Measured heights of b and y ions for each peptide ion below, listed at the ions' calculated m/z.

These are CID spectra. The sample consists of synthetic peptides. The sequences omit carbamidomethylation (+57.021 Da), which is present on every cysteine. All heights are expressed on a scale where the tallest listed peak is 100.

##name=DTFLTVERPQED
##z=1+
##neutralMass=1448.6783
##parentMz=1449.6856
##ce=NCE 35
(477.234 1) b4
(488.199 2) y4
(578.282 1) b5
(644.300 10) y5
(677.350 1) b6
(773.342 1) y6
(806.393 1) b7
(872.411 2) y7
(962.494 13) b8
(973.458 2) y8
(1059.547 1) b9
(1086.543 2) y9
(1187.605 4) b10
(1233.611 3) y10
(1316.648 44) b11
(1334.659 100) y11

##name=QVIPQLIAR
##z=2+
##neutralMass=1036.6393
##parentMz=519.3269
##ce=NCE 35
(175.119 1) y1
(228.134 9) b2
(246.156 16) y2
(341.218 15) b3
(349.221 100) y6++
(359.240 7) y3
(405.763 8) y7++
(438.271 1) b4
(455.298 1) y8++
(472.324 5) y4
(566.330 1) b5
(600.383 2) y5
(679.414 1) b6
(697.436 57) y6
(792.498 2) b7
(810.520 14) y7
(863.535 1) b8
(909.588 1) y8

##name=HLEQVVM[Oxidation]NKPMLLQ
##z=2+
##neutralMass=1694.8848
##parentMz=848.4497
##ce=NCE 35
(251.150 7) b2
(260.160 2) y2
(373.245 1) y3
(380.193 4) b3
(422.241 1) y7++
(427.215 3) b7++
(484.237 1) b8++
(504.285 1) y4
(508.251 9) b4
(545.293 1) y9++
(548.284 1) b9++
(596.811 2) b10++
(601.338 28) y5
(607.320 29) b5
(658.857 2) y11++
(662.331 5) b11++
(706.388 42) b6
(718.873 10) b12++
(723.378 4) y12++
(729.433 11) y6
(775.415 100) b13++
(779.920 10) y13++
(853.424 6) b7
(967.467 15) b8
(990.511 19) y8
(1089.579 25) y9
(1095.562 24) b9
(1188.648 9) y10
(1192.614 1) b10
(1316.707 7) y11
(1323.655 5) b11
(1436.739 6) b12
(1445.749 18) y12
(1549.823 5) b13
(1558.833 1) y13

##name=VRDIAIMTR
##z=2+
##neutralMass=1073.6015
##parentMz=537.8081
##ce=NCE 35
(175.119 18) y1
(256.177 19) b2
(276.167 12) y2
(278.166 4) b5++
(296.168 3) y5++
(334.708 2) b6++
(371.204 36) b3
(400.228 7) b7++
(407.207 20) y3
(410.223 8) y7++
(484.288 32) b4
(488.274 28) y8++
(520.291 97) y4
(555.325 18) b5
(591.328 40) y5
(668.409 59) b6
(704.412 65) y6
(799.449 42) b7
(819.439 100) y7
(900.497 29) b8
(975.540 1) y8

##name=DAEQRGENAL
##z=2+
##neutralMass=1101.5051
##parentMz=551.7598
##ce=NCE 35
(187.071 2) b2
(203.139 4) y2
(316.114 3) b3
(317.182 4) y3
(329.151 1) b6++
(330.177 1) y6++
(393.672 1) b7++
(394.206 1) y7++
(444.173 1) b4
(446.225 1) y4
(450.694 8) b8++
(458.728 7) y8++
(486.212 100) b9++
(494.246 1) y9++
(503.246 3) y5
(600.274 7) b5
(657.295 2) b6
(659.347 3) y6
(786.338 13) b7
(787.406 10) y7
(900.381 12) b8
(916.448 2) y8
(971.418 7) b9

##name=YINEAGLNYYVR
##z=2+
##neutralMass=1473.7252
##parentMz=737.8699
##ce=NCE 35
(274.187 5) y2
(277.155 7) b2
(391.198 7) b3
(414.224 1) y6++
(437.251 17) y3
(442.735 1) y7++
(478.253 7) y8++
(520.240 12) b4
(542.775 1) y9++
(591.277 23) b5
(600.314 36) y4
(648.299 6) b6
(656.338 3) y11++
(714.357 38) y5
(761.383 6) b7
(827.441 17) y6
(875.426 4) b8
(884.462 100) y7
(955.500 55) y8
(1038.489 6) b9
(1084.542 13) y9
(1198.585 35) y10
(1201.552 3) b10
(1300.621 5) b11
(1311.669 1) y11

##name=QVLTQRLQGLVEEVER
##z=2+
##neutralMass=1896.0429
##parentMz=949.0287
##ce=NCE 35
(304.162 9) y2
(341.218 5) b3
(403.230 36) y3
(442.266 3) b4
(465.748 1) y8++
(484.288 2) b8++
(532.273 73) y4
(569.341 3) b10++
(570.325 5) b5
(586.320 3) y10++
(618.875 5) b11++
(661.315 30) y5
(664.370 18) y11++
(683.396 14) b12++
(726.426 26) b6
(728.399 21) y12++
(747.917 11) b13++
(760.384 35) y6
(778.923 17) y13++
(797.452 10) b14++
(835.465 16) y14++
(839.510 77) b7
(861.973 12) b15++
(873.468 19) y7
(930.489 100) y8
(967.568 29) b8
(1024.590 15) b9
(1058.548 57) y9
(1137.674 24) b10
(1171.632 72) y10
(1236.742 36) b11
(1327.733 25) y11
(1365.785 83) b12
(1455.791 1) y12
(1494.828 52) b13
(1556.839 1) y13
(1593.896 14) b14
(1669.923 2) y14
(1722.938 81) b15
(1768.992 1) y15

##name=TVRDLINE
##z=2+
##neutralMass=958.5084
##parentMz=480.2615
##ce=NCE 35
(148.060 7) y1
(201.123 5) b2
(236.629 1) b4++
(262.103 51) y2
(293.171 1) b5++
(349.713 2) b6++
(357.224 4) b3
(375.187 8) y3
(380.203 1) y6++
(406.735 21) b7++
(429.738 1) y7++
(472.251 9) b4
(488.271 1) y4
(585.336 11) b5
(603.298 2) y5
(698.420 100) b6
(759.400 16) y6
(812.462 37) b7
(858.468 1) y7

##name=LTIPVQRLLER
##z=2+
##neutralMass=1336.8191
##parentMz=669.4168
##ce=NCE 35
(215.139 7) b2
(304.162 4) y2
(328.223 1) b3
(343.719 2) y5++
(407.748 3) y6++
(417.246 4) y3
(425.276 3) b4
(457.283 2) y7++
(461.298 2) b8++
(505.809 76) y8++
(524.344 2) b5
(530.330 18) y4
(562.351 31) y9++
(582.361 4) b10++
(612.875 18) y10++
(652.403 23) b6
(686.431 2) y5
(808.504 11) b7
(814.489 3) y6
(913.558 2) y7
(921.588 6) b8
(1010.611 25) y8
(1034.672 11) b9
(1123.695 2) y9
(1163.715 100) b10
(1224.742 1) y10

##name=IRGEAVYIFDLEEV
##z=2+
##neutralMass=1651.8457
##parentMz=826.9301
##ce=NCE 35
(247.129 1) y2
(270.192 1) b2
(327.214 1) b3
(376.171 7) y3
(395.216 1) b7++
(456.257 5) b4
(489.255 7) y4
(525.293 2) b9++
(527.294 7) b5
(582.806 9) b10++
(604.282 10) y5
(626.362 59) b6
(639.348 12) b11++
(703.869 34) b12++
(751.351 49) y6
(768.391 100) b13++
(770.388 4) y13++
(789.425 37) b7
(864.435 17) y7
(902.509 88) b8
(1027.498 34) y8
(1049.578 47) b9
(1126.567 2) y9
(1164.605 18) b10
(1197.604 1) y10
(1277.689 26) b11
(1326.646 1) y11
(1383.668 3) y12
(1406.731 33) b12
(1535.774 1) b13

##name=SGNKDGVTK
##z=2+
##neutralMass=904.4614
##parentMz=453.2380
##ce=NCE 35
(147.113 25) y1
(248.160 62) y2
(329.661 3) b7++
(347.229 9) y3
(380.185 14) b8++
(381.211 79) y7++
(387.199 38) b4
(404.250 100) y4
(409.722 34) y8++
(502.226 60) b5
(519.277 86) y5
(559.247 18) b6
(647.372 34) y6
(658.315 36) b7
(759.363 48) b8

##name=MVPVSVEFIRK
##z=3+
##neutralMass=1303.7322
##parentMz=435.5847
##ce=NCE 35
(147.113 1) y1
(231.116 10) b2
(282.187 1) y4++
(328.169 1) b3
(396.242 1) y6++
(416.298 1) y3
(427.237 1) b4
(489.293 1) y8++
(514.269 1) b5
(537.819 100) y9++
(587.353 4) y10++
(613.338 1) b6
(742.380 1) b7
(791.477 1) y6

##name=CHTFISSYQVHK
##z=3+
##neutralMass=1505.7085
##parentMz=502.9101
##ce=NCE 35
(147.113 7) y1
(192.124 1) y3++
(200.076 48) b3++
(256.153 7) y4++
(284.172 16) y2
(298.097 45) b2
(330.152 9) b5++
(337.685 36) y5++
(381.201 42) y6++
(383.240 23) y3
(399.145 22) b3
(417.184 23) b7++
(424.717 100) y7++
(481.259 70) y8++
(498.716 9) b8++
(511.299 28) y4
(546.213 49) b4
(554.793 16) y9++
(562.745 3) b9++
(605.317 72) y10++
(612.279 9) b10++
(659.297 48) b5
(673.846 11) y11++
(674.362 63) y5
(680.809 86) b11++
(746.329 24) b6
(761.394 54) y6
(833.361 14) b7
(848.426 62) y7
(961.510 8) y8
(996.424 2) b8
(1108.579 1) y9
(1124.483 3) b9
(1209.626 1) y10
(1223.551 5) b10

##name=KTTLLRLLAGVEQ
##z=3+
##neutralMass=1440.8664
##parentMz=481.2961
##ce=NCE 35
(147.076 15) y1
(166.102 1) b3++
(222.644 1) b4++
(230.150 1) b2
(276.119 12) y2
(279.186 1) b5++
(331.198 1) b3
(357.237 2) b6++
(375.187 1) y3
(413.779 1) b7++
(432.209 4) y4
(443.261 1) y8++
(444.282 1) b4
(470.321 11) b8++
(499.803 1) y9++
(503.246 3) y5
(556.345 1) y10++
(557.366 1) b5
(616.330 1) y6
(648.406 100) b12++
(657.393 4) y12++
(713.467 2) b6
(729.414 1) y7
(826.551 1) b7
(885.515 1) y8
(939.635 1) b8
(1010.672 1) b9
(1067.693 1) b10
(1111.683 1) y10